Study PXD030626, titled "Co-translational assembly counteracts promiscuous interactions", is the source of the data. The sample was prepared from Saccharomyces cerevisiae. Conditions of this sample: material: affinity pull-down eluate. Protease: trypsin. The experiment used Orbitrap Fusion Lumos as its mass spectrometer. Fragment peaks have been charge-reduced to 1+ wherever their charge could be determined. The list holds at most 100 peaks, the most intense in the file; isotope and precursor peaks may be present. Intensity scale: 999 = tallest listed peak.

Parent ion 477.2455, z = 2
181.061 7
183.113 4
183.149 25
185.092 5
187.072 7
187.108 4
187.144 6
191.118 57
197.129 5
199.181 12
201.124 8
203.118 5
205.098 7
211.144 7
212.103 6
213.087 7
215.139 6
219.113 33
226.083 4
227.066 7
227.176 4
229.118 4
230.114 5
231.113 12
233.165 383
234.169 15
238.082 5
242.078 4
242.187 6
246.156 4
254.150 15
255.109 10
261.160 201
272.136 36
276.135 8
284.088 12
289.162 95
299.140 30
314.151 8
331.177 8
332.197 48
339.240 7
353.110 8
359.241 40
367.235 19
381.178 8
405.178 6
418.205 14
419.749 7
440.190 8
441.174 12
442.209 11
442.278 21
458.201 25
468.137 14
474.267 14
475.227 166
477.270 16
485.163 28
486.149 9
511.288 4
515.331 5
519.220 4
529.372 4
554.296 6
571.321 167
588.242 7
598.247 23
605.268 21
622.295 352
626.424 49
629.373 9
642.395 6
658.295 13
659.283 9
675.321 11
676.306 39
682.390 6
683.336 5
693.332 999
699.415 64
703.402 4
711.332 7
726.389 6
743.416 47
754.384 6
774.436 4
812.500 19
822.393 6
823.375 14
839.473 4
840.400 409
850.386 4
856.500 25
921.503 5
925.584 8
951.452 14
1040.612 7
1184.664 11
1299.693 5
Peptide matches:
- IFAFGENR (secure, 99%)
Mods: none
Molecular formula: C44H64N12O12
Error: -0.2 ppm
Explained intensity: 74%
Cleavages seen: 6 of 7
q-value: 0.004
Source protein: Acetyl-CoA carboxylase (ACC1, Q00955)
Protein positions: 509-516
Organism: Saccharomyces cerevisiae
Neutral mass: 952.476 Da
Termini: one end was not made by the enzyme
Annotated peaks: 187.07 [int GE], 191.12 [int FA-CO], 205.10 [int FG], 219.11 [int FA], 233.17 [a2], 234.17 [a2 M+1], 261.16 [b2], 272.14 [y2-NH3], 276.14 [int AFG], 289.16 [y2], 332.20 [b3], 405.18 [int AFGE], 418.21 [y3], 458.20 [y4-NH3], 475.23 [y4], 605.27 [y5-NH3], 622.30 [y5], 675.32 [y6-H2O], 676.31 [y6-NH3], 693.33 [y6], 822.39 [y7-H2O], 823.38 [y7-NH3], 840.40 [y7]